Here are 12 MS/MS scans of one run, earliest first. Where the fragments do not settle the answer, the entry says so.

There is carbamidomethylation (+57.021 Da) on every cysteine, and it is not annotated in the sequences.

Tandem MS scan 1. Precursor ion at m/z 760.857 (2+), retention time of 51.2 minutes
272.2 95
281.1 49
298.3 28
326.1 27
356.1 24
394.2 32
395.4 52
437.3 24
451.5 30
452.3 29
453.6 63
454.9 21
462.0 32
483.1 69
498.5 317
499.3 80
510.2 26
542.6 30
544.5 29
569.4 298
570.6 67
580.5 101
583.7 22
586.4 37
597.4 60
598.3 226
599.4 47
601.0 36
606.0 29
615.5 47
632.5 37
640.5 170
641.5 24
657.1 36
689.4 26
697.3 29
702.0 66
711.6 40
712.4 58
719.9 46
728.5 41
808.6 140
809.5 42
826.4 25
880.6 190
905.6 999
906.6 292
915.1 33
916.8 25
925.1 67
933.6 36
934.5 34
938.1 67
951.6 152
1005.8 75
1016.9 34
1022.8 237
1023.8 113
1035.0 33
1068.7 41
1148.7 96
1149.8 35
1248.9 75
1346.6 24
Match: GAGGENEPPAAAPEPR at M+1 [good, 90%]
Annotated peaks: y2 (272.2); y9++ (453.6); y4 (498.5); y5 (569.4); b7-H2O (597.4); b7-NH3 (598.3); b7-NH3 13C (599.4); b7 (615.5); y6 (640.5); y6 13C (641.5); y7 (711.6); b8 (712.4); y8 (808.6); b10 (880.6); y9 (905.6); y9 13C (906.6); b11-H2O (933.6); b11 (951.6); b12 (1022.8); b12 13C (1023.8); y11 (1148.7); y11 13C (1149.8)

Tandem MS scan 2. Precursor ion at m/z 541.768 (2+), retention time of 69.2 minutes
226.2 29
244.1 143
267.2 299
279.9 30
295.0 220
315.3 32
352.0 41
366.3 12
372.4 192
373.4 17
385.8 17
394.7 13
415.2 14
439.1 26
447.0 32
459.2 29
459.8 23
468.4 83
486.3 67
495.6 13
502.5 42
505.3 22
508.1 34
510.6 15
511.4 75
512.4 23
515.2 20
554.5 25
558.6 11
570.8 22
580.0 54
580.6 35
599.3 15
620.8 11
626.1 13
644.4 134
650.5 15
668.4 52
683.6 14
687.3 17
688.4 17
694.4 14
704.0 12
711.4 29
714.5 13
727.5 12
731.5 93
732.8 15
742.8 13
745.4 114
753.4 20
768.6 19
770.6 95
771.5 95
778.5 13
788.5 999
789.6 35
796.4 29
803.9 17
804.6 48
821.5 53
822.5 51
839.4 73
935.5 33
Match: FFGSDR[Deamidated]GAPK [good, 90%]
Annotated peaks: y2-H2O (226.2); y2 (244.1); a2 (267.2); b2 (295.0); y3 (315.3); y4 (372.4); y4 13C (373.4); b4 (439.1); y9++ (468.4); y5-H2O (511.4); y6 (644.4); b6 (711.4); y7 (731.5); y8-H2O (770.6); y8 (788.5); y8 13C (789.6); b8-H2O (821.5); b8 (839.4); y9 (935.5)

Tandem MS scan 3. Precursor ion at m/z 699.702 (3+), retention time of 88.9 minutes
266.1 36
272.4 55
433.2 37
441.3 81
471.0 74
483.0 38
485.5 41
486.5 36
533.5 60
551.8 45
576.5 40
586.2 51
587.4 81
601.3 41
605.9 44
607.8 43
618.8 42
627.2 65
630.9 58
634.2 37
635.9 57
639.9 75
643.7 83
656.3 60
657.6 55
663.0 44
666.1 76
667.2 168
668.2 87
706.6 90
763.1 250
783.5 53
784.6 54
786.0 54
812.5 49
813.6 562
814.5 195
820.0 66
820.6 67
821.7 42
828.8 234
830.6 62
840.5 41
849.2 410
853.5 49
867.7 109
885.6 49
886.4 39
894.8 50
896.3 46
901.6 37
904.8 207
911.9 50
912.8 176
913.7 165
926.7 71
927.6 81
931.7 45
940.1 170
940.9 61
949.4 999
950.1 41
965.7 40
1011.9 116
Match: AQAEATLPSVQADVKPSEVR at M+1 [tentative, 45%]; or AQ[Deamidated]AEATLPSVQADVKPSEVR [speculative, 25%]; or AQAEATLPSVQ[Deamidated]ADVKPSEVR [speculative, 15%]
Annotated peaks, assuming the first: y5 (587.4); b7-H2O (667.2); b7-H2O 13C (668.2); y13++ (706.6); y14++ (763.1); y15++ (813.6); y16++ (849.2); y18-H2O++ (940.1); y18++ (949.4)

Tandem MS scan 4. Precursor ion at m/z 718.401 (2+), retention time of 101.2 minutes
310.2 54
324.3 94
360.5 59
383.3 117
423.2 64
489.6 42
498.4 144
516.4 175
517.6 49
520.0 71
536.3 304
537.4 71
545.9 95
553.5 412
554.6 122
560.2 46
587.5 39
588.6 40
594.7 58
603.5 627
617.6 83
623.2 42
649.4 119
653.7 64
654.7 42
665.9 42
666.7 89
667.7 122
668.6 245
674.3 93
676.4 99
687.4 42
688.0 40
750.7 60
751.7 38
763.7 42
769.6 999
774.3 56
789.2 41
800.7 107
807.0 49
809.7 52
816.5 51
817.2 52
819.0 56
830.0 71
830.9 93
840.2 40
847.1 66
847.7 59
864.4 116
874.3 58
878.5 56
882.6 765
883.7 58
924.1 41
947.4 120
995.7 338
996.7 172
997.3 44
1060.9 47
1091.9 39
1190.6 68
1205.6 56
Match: ETPILITN[Deamidated]GLHAR [firm, 99%]
Annotated peaks: b3-H2O (310.2); y3 (383.3); b4-H2O (423.2); y9++ (498.4); b5-H2O or y5-NH3 (536.3); y10-H2O++ (545.9); y5 (553.5); y11++ (603.5); b6-H2O (649.4); b6 (667.7); y6 (668.6); b7-H2O (750.7); b7-H2O 13C (751.7); y7 (769.6); y8 (882.6); y9 (995.7); y9 13C (996.7)

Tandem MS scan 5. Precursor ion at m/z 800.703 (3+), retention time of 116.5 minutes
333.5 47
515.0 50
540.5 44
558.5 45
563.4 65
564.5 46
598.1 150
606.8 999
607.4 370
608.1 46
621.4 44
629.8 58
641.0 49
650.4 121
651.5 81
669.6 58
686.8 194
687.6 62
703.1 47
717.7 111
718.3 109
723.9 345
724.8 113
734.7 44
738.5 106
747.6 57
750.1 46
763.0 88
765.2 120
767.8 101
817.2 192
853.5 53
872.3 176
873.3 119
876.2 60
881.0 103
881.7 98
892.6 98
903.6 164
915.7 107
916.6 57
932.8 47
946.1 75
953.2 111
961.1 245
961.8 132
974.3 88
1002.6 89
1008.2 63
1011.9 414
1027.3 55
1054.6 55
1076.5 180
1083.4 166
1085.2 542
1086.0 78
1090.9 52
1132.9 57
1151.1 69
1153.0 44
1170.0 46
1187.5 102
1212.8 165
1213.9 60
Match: VMFTCQASFDPSLQHSTTWR at M+1 [fair, 75%]; or VMFTCQASFDPSLQ[Deamidated]HSTTWR [speculative, 5%]
Annotated peaks, assuming the first: y8++ (515.0); y9++ (558.5); y4 (563.4); y10-H2O++ (598.1); y10++ (606.8); b5-H2O (621.4); y5 (650.4); b12++ (686.8); y18+++ (723.9); y14++ (817.2); y15++ (881.0); y7 (915.7); y7 13C (916.6); y17-H2O++ (1002.6); y17++ (1011.9); b9-H2O (1054.6); y18++ (1085.2); b10 (1187.5); y10 (1212.8); y10 13C (1213.9)

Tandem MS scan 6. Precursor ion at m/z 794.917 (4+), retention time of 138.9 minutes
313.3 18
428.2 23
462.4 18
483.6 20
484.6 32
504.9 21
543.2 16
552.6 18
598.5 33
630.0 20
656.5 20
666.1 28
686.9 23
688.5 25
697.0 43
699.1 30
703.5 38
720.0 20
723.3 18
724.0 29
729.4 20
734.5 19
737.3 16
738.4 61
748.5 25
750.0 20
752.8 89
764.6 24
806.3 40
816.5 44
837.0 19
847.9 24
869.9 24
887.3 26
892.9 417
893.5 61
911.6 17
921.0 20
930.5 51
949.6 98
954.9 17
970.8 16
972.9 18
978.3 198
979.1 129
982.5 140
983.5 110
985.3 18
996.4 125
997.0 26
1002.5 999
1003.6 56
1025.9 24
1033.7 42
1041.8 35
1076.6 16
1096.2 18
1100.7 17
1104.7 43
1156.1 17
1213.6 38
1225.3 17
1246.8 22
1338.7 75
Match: TAASGIPYHSEVPVSLKEAICEVALDYKK at M+1 [firm, 98%]
Annotated peaks: b7 (598.5); y12++ (720.0); y23+++ (892.9); y25+++ (949.6); y26+++ (978.3); y17++ (982.5); b12 (1213.6)

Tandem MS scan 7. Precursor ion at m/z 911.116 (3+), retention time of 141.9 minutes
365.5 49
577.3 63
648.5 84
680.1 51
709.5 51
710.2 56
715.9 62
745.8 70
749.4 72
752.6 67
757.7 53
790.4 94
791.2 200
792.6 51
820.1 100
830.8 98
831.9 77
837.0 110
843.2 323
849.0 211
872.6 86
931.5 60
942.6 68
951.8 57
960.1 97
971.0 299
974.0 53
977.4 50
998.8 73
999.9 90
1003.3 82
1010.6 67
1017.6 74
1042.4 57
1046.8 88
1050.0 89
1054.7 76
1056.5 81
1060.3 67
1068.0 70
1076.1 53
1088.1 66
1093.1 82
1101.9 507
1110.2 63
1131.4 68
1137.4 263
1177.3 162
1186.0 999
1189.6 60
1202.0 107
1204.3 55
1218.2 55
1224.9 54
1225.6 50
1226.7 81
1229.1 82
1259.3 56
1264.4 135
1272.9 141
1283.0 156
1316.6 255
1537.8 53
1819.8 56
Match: VSSSPAPVVSWLYHN[Deamidated]EEVTAISDSR [fair, 80%]
Annotated peaks: y5 (577.3); y6 (648.5); y12++ (680.1); y7 (749.4); y21+++ (791.2); y22+++ (820.1); y23-H2O+++ (843.2); b17++ (942.6); y9 (977.4); b19++ (1042.4); y19-H2O++ (1093.1); y19++ (1101.9); y20++ (1137.4); y21-H2O++ (1177.3); y21++ (1186.0); b23-H2O++ (1226.7); y23-H2O++ or y23-NH3++ (1264.4); y23++ (1272.9); y24++ (1316.6)

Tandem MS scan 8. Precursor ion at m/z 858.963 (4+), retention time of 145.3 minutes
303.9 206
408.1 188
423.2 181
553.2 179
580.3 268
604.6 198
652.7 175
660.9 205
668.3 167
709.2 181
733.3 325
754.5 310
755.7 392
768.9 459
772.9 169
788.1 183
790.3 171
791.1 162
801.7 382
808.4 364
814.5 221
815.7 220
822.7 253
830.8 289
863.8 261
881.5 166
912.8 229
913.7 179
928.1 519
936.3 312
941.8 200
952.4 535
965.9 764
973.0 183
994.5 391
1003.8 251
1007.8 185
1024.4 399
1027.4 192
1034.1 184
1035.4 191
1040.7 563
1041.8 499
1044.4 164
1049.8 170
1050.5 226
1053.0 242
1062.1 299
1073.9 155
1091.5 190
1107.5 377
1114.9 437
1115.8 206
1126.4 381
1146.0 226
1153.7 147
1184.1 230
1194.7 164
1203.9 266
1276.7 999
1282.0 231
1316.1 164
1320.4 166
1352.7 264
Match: IPTLLNTQPLLELDYTATDRHPQ[Deamidated]ALEAAQAK [tentative, 40%]; or IPTLLNTQPLLELDYTATDRHPQALEAAQ[Deamidated]AK [speculative, 30%]; or IPTLLNTQPLLELDYTATDR[Deamidated]HPQALEAAQAK [speculative, 10%]
Annotated peaks, assuming the first: y12++ (660.9); y14++ (768.9); y8 (801.7); b8 (881.5); y25+++ (928.1); y17++ (936.3); y26+++ (965.9); y18++ (994.5); y27+++ (1003.8); y10 (1027.4); y19++ (1050.5); b10 (1091.5); y30+++ (1107.5); y20++ (1114.9); b21-H2O++ (1194.7); b21++ (1203.9); y23++ (1276.7)

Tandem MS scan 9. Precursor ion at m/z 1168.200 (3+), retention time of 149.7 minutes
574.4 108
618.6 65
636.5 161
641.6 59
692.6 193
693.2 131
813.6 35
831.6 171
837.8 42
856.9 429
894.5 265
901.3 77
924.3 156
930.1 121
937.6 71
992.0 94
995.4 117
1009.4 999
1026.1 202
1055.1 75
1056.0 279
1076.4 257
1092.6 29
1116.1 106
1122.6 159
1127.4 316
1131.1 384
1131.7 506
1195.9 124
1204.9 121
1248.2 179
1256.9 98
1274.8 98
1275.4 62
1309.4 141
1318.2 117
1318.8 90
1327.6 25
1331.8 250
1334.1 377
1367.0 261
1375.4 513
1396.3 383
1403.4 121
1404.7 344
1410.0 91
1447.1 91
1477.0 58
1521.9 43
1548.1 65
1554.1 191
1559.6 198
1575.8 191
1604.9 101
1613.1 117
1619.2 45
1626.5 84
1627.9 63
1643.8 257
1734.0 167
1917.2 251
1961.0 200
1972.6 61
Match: LTYSSAMLSSAESSLDFSQSSSLLDGGSGPGGDYK at M+1 [tentative, 60%]; or LTYSSAMLSSAESSLDFSQ[Deamidated]SSSLLDGGSGPGGDYK [speculative, 25%]
Annotated peaks, assuming the first: y13++ (618.6); y6 (636.5); y7 (693.2); y18++ (856.9); y10 (894.5); y19++ (930.1); y11 (1009.4); y12 (1122.6); y23++ (1131.1); y24++ (1195.9); y26++ (1274.8); y27-H2O++ (1309.4); y27++ (1318.2); b28-H2O++ (1396.3); b16 (1643.8)

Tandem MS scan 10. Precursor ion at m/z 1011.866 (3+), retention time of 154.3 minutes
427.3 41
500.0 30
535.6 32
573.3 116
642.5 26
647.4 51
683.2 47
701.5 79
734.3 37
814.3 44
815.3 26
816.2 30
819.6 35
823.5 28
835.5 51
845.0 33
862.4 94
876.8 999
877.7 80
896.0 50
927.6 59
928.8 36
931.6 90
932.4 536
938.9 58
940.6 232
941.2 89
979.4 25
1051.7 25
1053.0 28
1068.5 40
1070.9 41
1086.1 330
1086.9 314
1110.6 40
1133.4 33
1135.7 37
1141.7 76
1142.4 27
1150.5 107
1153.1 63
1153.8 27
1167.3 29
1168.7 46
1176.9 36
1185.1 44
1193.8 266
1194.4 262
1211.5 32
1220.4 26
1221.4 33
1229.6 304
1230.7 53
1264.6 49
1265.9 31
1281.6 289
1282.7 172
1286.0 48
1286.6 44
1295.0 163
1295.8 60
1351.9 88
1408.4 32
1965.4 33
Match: AFLLMASQYQQPQEN[Deamidated]DVAALLKPISEK [tentative, 50%]; or AFLLMASQYQQPQ[Deamidated]ENDVAALLKPISEK [speculative, 20%]; or AFLLMASQYQQ[Deamidated]PQENDVAALLKPISEK [speculative, 10%]; or AFLLMASQYQQPQENDVAALLKPISEK at M+1 [speculative, 5%]
Annotated peaks, assuming the first: b4-H2O (427.3); y9++ (500.0); y10++ (535.6); y5 (573.3); y12++ (642.5); b6 (647.4); y6 (701.5); b7 (734.3); y15-H2O++ (819.6); b8 (862.4); y16++ (876.8); y8 (927.6); y8 13C (928.8); y17++ (941.2); y10-H2O (1051.7); y19++ (1086.1); b20++ (1110.6); y20-H2O++ (1141.7); y20++ (1150.5); b21++ (1167.3); y11 (1168.7); y21-H2O++ (1185.1); y21++ (1194.4); y22++ (1229.6); b11-NH3 (1264.6); b11 (1281.6); b11 13C (1282.7); y23++ (1295.0); y24++ (1351.9); y25++ (1408.4)

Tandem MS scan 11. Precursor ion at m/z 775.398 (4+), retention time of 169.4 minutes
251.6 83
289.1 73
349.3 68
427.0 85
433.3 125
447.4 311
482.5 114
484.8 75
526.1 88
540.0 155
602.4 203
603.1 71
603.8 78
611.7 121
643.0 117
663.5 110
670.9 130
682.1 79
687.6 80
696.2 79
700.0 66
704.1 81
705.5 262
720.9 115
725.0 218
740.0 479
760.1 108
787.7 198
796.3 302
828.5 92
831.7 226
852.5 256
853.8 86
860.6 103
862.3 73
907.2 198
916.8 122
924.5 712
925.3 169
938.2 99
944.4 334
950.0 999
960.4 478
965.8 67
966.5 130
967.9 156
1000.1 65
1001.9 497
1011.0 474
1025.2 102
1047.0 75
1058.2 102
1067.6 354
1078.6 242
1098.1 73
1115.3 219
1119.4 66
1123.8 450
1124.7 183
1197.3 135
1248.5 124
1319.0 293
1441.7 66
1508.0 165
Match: HIPDEIFLLTAEQIAQ[Deamidated]EVSEHHLSQGR [fair, 70%]; or HIPDEIFLLTAEQIAQEVSEHHLSQ[Deamidated]GR [speculative, 10%]
Annotated peaks, assuming the first: y6++ (349.3); b7++ (427.0); y4 (447.4); y8++ (482.5); y9++ (526.1); b9++ (540.0); b6-H2O (687.6); b6 (705.5); y13++ (740.0); y14-H2O++ (787.7); y14++ (796.3); b7 (852.5); y15++ (860.6); y17++ (960.4); b8 (965.8); b17-H2O++ (966.5); y18++ (1011.0); b18++ (1025.2); y19++ (1067.6); b9 (1078.6); y20-H2O++ (1115.3); y23++ (1319.0); b13 (1508.0)

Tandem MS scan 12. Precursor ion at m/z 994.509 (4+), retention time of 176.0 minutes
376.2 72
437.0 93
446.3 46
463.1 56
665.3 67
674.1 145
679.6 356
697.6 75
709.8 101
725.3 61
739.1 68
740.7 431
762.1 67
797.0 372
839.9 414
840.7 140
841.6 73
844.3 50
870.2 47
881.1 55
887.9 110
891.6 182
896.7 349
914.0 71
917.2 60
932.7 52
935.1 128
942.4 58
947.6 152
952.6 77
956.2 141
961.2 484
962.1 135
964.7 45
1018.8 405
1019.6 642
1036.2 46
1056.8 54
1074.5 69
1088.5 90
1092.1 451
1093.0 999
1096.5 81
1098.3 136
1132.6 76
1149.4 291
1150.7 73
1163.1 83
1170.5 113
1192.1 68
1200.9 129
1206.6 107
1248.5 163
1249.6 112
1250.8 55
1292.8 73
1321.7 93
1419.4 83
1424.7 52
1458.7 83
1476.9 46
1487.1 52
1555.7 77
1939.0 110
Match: no reliable match

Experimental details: organism=Bos taurus. Experimental condition: material: brain cortex; health: healthy; treatment: adult (7-12 years). Proteolytic enzyme: trypsin. The measurements used LTQ Orbitrap as the mass spectrometer and CID for fragmentation. MS2 resolution: low (0.5 m/z tolerance).